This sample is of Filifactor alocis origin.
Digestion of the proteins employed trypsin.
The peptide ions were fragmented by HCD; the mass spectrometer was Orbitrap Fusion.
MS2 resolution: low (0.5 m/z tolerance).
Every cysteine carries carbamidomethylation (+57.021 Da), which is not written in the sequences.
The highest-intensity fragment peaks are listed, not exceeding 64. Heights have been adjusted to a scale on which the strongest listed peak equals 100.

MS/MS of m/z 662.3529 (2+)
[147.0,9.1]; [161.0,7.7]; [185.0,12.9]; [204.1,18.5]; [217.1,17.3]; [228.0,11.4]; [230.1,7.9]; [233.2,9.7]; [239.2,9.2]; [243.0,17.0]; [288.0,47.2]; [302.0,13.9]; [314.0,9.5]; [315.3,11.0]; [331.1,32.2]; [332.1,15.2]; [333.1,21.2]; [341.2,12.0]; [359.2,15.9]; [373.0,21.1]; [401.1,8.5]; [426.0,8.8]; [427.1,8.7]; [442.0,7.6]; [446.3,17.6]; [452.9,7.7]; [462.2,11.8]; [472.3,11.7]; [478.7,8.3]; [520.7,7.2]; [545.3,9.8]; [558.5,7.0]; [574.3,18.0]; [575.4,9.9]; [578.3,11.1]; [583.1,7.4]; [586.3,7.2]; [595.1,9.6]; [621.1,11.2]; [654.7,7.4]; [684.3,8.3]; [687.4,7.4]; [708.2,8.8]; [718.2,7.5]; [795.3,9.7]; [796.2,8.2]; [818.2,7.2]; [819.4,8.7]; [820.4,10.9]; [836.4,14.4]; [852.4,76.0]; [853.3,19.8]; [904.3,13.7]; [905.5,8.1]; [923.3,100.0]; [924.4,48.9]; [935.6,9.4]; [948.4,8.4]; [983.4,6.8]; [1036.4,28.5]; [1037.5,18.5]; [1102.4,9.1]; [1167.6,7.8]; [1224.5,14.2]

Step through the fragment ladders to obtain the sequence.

Converting the precursor at m/z 662.3529 (2+) to neutral mass gives 1322.691 Da.

Starting from water plus a proton (19.018), the y series reads from the C-terminus:
y1 147.0: +128.0 = K/Q
y2 204.1: +57.1 = G
y3 333.1: +129.0 = E
y4 446.3: +113.2 = L/I
y5 545.3: +99.0 = V
y6 708.2: +162.9 = Y
y7 795.3: +87.1 = S
y8 852.4: +57.1 = G
y9 923.3: +70.9 = A
y10 1036.4: +113.1 = L/I
y11 1167.6: +131.2 = M
y12 1224.5: +56.9 = G
Step from the final y ion to the whole peptide (MH+): 99.2 = V

b fragments, read from the N-terminus, starting with one proton (1.007):
b 288.0: +287.0 = maybe M + R, or T + W; order not shown
b 401.1: +113.1 = L/I
b 472.3: +71.2 = A

VGMIAGSYVLEGK is the matched peptide, and its calculated mass is 1322.690 Da. These steps cannot tell L from I or K from Q.

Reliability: firm
Peak annotations: 147.0 is y1, 204.1 is y2, 288.0 is b3, 333.1 is y3, 373.0 is a4, 401.1 is b4, 446.3 is y4, 462.2 is y9++, 472.3 is b5, 545.3 is y5, 708.2 is y6, 795.3 is y7, 852.4 is y8, 853.3 is y8 M+1, 923.3 is y9, 924.4 is y9 M+1, 1036.4 is y10, 1037.5 is y10 M+1, 1102.4 is b11-H2O, 1167.6 is y11, 1224.5 is y12